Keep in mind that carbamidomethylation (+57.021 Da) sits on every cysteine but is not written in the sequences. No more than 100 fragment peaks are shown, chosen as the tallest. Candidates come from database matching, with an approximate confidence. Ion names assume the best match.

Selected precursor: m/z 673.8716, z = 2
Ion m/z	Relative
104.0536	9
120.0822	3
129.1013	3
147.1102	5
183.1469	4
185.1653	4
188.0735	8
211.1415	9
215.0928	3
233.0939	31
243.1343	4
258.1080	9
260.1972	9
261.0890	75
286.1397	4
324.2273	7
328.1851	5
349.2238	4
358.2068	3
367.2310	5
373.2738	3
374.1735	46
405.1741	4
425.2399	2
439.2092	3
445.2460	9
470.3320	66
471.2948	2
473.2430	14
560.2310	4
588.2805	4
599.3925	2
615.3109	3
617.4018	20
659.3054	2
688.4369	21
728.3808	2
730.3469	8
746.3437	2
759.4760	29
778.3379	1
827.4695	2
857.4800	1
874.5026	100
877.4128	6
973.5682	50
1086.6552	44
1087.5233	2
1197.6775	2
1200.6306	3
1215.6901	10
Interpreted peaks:
* 104.0536 = imm(M)
* 120.0822 = imm(F)
* 129.1013 = y1-H2O
* 147.1102 = y1
* 183.1469 = int PL-CO
* 211.1415 = int PL
* 233.0939 = a2
* 243.1343 = int EL
* 258.1080 = int DAA
* 260.1972 = y2
* 261.0890 = b2
* 286.1397 = int VDA
* 324.2273 = int PLL
* 328.1851 = int LVD
* 374.1735 = b3
* 405.1741 = int DAAF
* 445.2460 = a4
* 470.3320 = y4
* 471.2948 = int FPLL
* 473.2430 = b4
* 617.4018 = y5
* 659.3054 = b6
* 688.4369 = y6
* 730.3469 = b7
* 759.4760 = y7
* 857.4800 = y8-NH3
* 874.5026 = y8
* 877.4128 = b8
* 973.5682 = y9
* 1086.6552 = y10
* 1197.6775 = y11-H2O
* 1200.6306 = b11
* 1215.6901 = y11
ID: MELVDAAFPLLK
P(correct): 0.99
Close rivals: nothing close
Modified residues: none
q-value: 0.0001
Precursor neutral mass: 1345.729 Da
Order not shown by the fragments: P9-L10

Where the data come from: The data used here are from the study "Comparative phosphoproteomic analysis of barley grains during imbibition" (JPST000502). Sample conditions: organism: Hordeum vulgare; strain: Golden Promise; material: embryo; extract: phosphopeptide enrichment (HAMMOC, titania). The proteins were cleaved with trypsin. Measurements were performed with TripleTOF 5600 as the instrument.